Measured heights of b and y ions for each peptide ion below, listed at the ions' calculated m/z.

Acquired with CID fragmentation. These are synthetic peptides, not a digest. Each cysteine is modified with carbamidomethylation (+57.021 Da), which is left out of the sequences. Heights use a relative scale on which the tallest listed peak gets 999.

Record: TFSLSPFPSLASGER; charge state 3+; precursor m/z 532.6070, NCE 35
175.119: 170 y1
181.095: 4 y3^2
224.611: 47 y4^2
249.123: 243 b2
260.130: 88 y5^2
304.162: 146 y2
316.672: 74 y6^2
336.155: 43 b3
360.188: 29 y7^2
361.183: 387 y3
408.714: 462 y8^2
448.215: 999 y4
449.239: 115 b4
482.248: 269 y9^2
519.252: 949 y5
574.291: 70 y11^2
630.833: 50 y12^2
632.336: 222 y6
633.324: 321 b6
674.349: 311 y13^2
719.368: 280 y7
780.393: 143 b7
816.421: 82 y8
877.445: 18 b8
964.477: 68 b9
1060.542: 22 y10
1077.562: 56 b10
1148.599: 16 b11

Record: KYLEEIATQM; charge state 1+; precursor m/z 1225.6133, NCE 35
379.165: 11 y3
405.250: 24 b3
450.202: 5 y4
534.292: 41 b4
563.286: 8 y5
663.335: 122 b5
692.328: 12 y6
776.419: 456 b6
821.371: 9 y7
847.456: 510 b7
934.455: 10 y8
948.504: 565 b8
1076.562: 999 b9
1097.518: 22 y9

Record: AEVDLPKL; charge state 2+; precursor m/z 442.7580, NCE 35
132.102: 15 y1
201.087: 530 b2
260.197: 27 y2
293.184: 1 y5^2
300.155: 169 b3
342.718: 93 y6^2
357.250: 274 y3
377.211: 27 b7^2
407.239: 20 y7^2
415.182: 173 b4
470.334: 95 y4
528.266: 162 b5
585.361: 465 y5
625.319: 18 b6
684.429: 999 y6
753.414: 64 b7
813.472: 12 y7

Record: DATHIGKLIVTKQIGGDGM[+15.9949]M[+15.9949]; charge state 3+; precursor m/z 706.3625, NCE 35
213.093: 6 b4^2
288.119: 9 b3
298.145: 14 b6^2
313.089: 45 y2
362.193: 10 b7^2
370.110: 130 y3
418.735: 30 b8^2
425.178: 72 b4
475.277: 80 b9^2
485.137: 51 y4
524.811: 150 b10^2
535.236: 93 y10^2
538.262: 142 b5
542.159: 163 y5
575.335: 134 b11^2
584.770: 75 y11^2
595.283: 41 b6
599.180: 562 y6
639.382: 260 b12^2
641.312: 102 y12^2
697.855: 128 y13^2
712.264: 36 y7
723.378: 45 b7
759.954: 844 b14^2
761.902: 34 y14^2
788.464: 711 b15^2
790.413: 153 y15^2
816.975: 237 b16^2
836.462: 66 b8
840.323: 93 y8
846.955: 69 y16^2
874.489: 668 b17^2
902.999: 231 b18^2
915.484: 70 y17^2
949.547: 120 b9
966.008: 33 y18^2
968.418: 133 y9
976.517: 999 b19^2
1001.527: 10 y19^2
1048.615: 127 b10
1069.465: 131 y10
1149.663: 51 b11
1168.534: 69 y11
1277.758: 10 b12
1281.618: 6 y12
1394.702: 1 y13
1405.816: 1 b13
1518.900: 1 b14
1522.797: 1 y14
1575.922: 1 b15
1692.902: 1 y16

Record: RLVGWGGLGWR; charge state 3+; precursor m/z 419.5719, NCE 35
175.119: 802 y1
181.103: 5 y2^2
185.134: 99 b3^2
209.614: 61 y3^2
266.156: 382 y4^2
270.192: 48 b2
294.666: 593 y5^2
306.684: 701 b5^2
323.177: 951 y6^2
335.195: 343 b6^2
361.198: 596 y2
363.706: 757 b7^2
369.261: 183 b3
416.217: 1 y7^2
418.220: 6 y3
420.248: 4 b8^2
426.282: 177 b4
444.727: 72 y8^2
448.759: 836 b9^2
494.262: 56 y9^2
531.304: 333 y4
541.798: 426 b10^2
550.804: 12 y10^2
588.325: 373 y5
612.362: 550 b5
645.347: 453 y6
669.383: 409 b6
726.405: 999 b7
839.489: 23 b8
888.448: 3 y8
896.510: 4 b9

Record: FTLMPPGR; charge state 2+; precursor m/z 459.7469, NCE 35
175.119: 33 y1
213.627: 35 y4^2
232.140: 11 y2
249.123: 155 b2
279.147: 15 y5^2
329.193: 52 y3
335.689: 69 y6^2
362.207: 143 b3
386.213: 48 y7^2
426.246: 999 y4
493.248: 417 b4
557.286: 231 y5
590.301: 9 b5
670.370: 332 y6
687.353: 12 b6
744.375: 36 b7
771.418: 36 y7

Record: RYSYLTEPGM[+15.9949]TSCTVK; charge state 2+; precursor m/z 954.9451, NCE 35
320.172: 8 b2
347.229: 11 y3
407.204: 6 b3
507.260: 35 y4
563.249: 11 y10^2
570.267: 21 b4
594.292: 34 y5
658.303: 1 b11^2
670.315: 15 y12^2
683.351: 94 b5
695.339: 41 y6
751.847: 10 y13^2
784.399: 117 b6
795.363: 8 y14^2
832.358: 58 b14^2
842.375: 15 y7
899.396: 28 y8
913.441: 999 b7
996.449: 409 y9
1010.494: 22 b8
1067.516: 33 b9
1125.491: 27 y10
1214.551: 31 b10
1226.539: 40 y11
1315.599: 14 b11
1339.623: 37 y12
1402.631: 26 b12
1502.687: 3 y13
1562.661: 11 b13
1589.719: 7 y14
1663.709: 11 b14
1752.782: 16 y15
1762.777: 54 b15

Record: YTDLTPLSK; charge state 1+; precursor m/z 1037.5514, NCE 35
347.229: 21 y3
380.145: 15 b3
444.282: 999 y4
493.229: 12 b4
545.329: 115 y5
594.277: 47 b5
658.413: 222 y6
691.330: 26 b6
773.440: 108 y7
804.414: 51 b7
874.488: 34 y8
891.446: 89 b8

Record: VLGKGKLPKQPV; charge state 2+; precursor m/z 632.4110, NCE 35
213.160: 31 b2
215.139: 554 y2
270.181: 20 b3
292.200: 1 b6^2
341.218: 3 y6^2
343.198: 60 y3
397.268: 5 b8^2
398.276: 81 b4
405.266: 10 y7^2
455.298: 48 b5
461.316: 130 b9^2
471.293: 27 y4
497.824: 66 y9^2
525.345: 859 b10^2
526.335: 517 y10^2
568.345: 511 y5
573.872: 168 b11^2
582.877: 501 y11^2
583.393: 501 b6
681.429: 163 y6
696.477: 535 b7
793.529: 25 b8
809.524: 65 y7
866.546: 577 y8
921.624: 347 b9
994.641: 21 y9
1049.683: 999 b10
1051.662: 193 y10
1146.736: 1 b11
1164.746: 3 y11

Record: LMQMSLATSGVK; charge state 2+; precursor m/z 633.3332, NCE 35
245.132: 174 b2
246.181: 39 y2
281.663: 1 y6^2
303.203: 88 y3
338.205: 8 y7^2
373.190: 424 b3
381.721: 10 y8^2
390.235: 230 y4
447.242: 12 y9^2
491.282: 506 y5
504.231: 204 b4
511.271: 999 y10^2
562.320: 779 y6
576.791: 182 y11^2
591.263: 155 b5
675.404: 431 y7
704.347: 222 b6
762.436: 936 y8
775.384: 188 b7
876.432: 111 b8
893.476: 896 y9
963.464: 44 b9
1020.485: 26 b10
1021.535: 870 y10
1119.554: 201 b11
1152.575: 27 y11

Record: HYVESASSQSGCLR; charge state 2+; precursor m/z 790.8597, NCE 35
288.203: 20 y2
301.130: 417 b2
400.198: 111 b3
404.193: 3 y7^2
431.190: 6 b8^2
448.234: 32 y3
483.227: 5 y9^2
505.255: 75 y4
526.743: 2 y10^2
529.241: 241 b4
538.736: 13 b10^2
567.247: 1 b11^2
591.264: 17 y11^2
592.287: 193 y5
616.273: 65 b5
647.262: 2 b12^2
687.310: 238 b6
720.346: 102 y6
722.330: 81 y13^2
774.342: 305 b7
807.378: 248 y7
861.374: 49 b8
894.410: 412 y8
965.447: 219 y9
989.432: 122 b9
1052.479: 425 y10
1076.464: 66 b10
1133.486: 20 b11
1181.521: 525 y11
1280.590: 999 y12
1293.516: 30 b12
1406.600: 32 b13
1443.653: 170 y13